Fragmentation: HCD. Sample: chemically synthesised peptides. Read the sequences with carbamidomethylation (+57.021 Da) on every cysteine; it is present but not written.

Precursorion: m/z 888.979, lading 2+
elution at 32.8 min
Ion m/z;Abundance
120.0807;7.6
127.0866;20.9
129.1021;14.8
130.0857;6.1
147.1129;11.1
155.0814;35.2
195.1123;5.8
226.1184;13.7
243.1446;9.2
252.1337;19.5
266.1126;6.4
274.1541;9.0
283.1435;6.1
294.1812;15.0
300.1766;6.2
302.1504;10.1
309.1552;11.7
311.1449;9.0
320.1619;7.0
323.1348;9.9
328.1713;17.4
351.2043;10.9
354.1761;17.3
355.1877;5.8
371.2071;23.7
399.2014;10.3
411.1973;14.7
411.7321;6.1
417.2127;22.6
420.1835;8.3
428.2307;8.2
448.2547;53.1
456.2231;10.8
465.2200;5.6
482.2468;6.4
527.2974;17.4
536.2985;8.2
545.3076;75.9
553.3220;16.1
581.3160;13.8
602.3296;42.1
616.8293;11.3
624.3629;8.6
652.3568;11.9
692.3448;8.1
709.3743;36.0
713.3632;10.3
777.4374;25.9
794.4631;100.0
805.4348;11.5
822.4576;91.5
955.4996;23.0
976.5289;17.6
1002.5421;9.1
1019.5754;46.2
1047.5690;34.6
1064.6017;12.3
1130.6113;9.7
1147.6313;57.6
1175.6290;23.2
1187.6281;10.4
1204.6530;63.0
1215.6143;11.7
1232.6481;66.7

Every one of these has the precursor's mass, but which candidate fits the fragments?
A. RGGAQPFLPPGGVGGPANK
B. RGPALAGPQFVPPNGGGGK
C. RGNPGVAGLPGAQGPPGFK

Answer C: RGNPGVAGLPGAQGPPGFK. The b and y ion matches total 1 for A, 1 for B and 19 for C.

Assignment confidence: 99%
Annotation: F immonium at 120.0807; int. PG-28 at 127.0866; y1-18 at 129.1021; y1-17 at 130.0857; y1 at 147.1129; int. PG at 155.0814; int. PP at 195.1123; int. PGA at 226.1184; int. GPP at 252.1337; y2 at 294.1812; a3 at 300.1766; int. PGF at 302.1504; int. GPPG at 309.1552; b3-17 at 311.1449; b3 at 328.1713; y3 at 351.2043; int. PGAQ at 354.1761; int. PPGF at 399.2014; int. PGAQG at 411.1973; b9^2 at 411.7321; y4 at 448.2547; b5-17 at 465.2200; b5 at 482.2468; y5 at 545.3076; a6 at 553.3220; b6 at 581.3160; y6 at 602.3296; b14^2 at 616.8293; b7 at 652.3568; b8-17 at 692.3448; b8 at 709.3743; y7-17 at 713.3632; a9 at 794.4631; b9-17 at 805.4348; b9 at 822.4576; y10 at 955.4996; b11 at 976.5289; a12 at 1019.5754; b12 at 1047.5690; a13 at 1147.6313; b13 at 1175.6290; a14 at 1204.6530; b14-17 at 1215.6143; b14 at 1232.6481